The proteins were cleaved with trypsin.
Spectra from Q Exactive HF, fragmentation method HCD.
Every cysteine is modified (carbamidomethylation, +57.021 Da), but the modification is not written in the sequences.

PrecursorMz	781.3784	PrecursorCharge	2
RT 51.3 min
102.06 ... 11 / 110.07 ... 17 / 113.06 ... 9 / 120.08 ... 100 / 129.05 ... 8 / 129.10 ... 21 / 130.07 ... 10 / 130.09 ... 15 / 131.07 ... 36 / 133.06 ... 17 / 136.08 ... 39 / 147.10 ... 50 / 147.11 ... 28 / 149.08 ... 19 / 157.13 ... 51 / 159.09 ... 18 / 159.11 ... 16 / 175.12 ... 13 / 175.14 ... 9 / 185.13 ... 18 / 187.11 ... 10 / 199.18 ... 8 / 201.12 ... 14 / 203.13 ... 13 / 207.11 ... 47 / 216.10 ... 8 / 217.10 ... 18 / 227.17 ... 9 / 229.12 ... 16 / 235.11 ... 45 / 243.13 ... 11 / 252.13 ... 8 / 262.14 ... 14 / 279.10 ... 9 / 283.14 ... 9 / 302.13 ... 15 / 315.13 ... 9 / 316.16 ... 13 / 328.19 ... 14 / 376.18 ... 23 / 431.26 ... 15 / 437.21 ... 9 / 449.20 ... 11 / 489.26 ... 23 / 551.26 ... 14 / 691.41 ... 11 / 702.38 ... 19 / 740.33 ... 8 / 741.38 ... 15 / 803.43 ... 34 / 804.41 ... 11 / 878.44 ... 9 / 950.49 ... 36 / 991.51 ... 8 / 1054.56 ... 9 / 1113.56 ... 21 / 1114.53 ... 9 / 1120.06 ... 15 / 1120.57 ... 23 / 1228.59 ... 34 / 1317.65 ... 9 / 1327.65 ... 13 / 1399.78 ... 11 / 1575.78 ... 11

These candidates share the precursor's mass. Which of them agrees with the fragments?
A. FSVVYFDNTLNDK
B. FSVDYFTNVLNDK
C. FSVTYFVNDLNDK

B: FSVDYFTNVLNDK. Matched b and y ions by option: 7 for A, 12 for B and 7 for C.

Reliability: secure
Fragment matches: [(120.08, "immonium F"), (207.11, "a2"), (235.11, "b2"), (136.08, "immonium Y"), (950.49, "y8"), (1228.59, "y10"), (803.43, "y7"), (147.11, "y1"), (489.26, "y4"), (376.18, "y3"), (129.10, "y1-H2O"), (1113.56, "y9"), (702.38, "y6"), (217.10, "b2-H2O"), (159.11, "internal SV-CO"), (302.13, "internal SVD"), (130.09, "y1-NH3"), (262.14, "y2"), (316.16, "b3-H2O"), (1327.65, "y11"), (449.20, "b4"), (187.11, "internal SV"), (279.10, "internal DY"), (216.10, "internal TN")]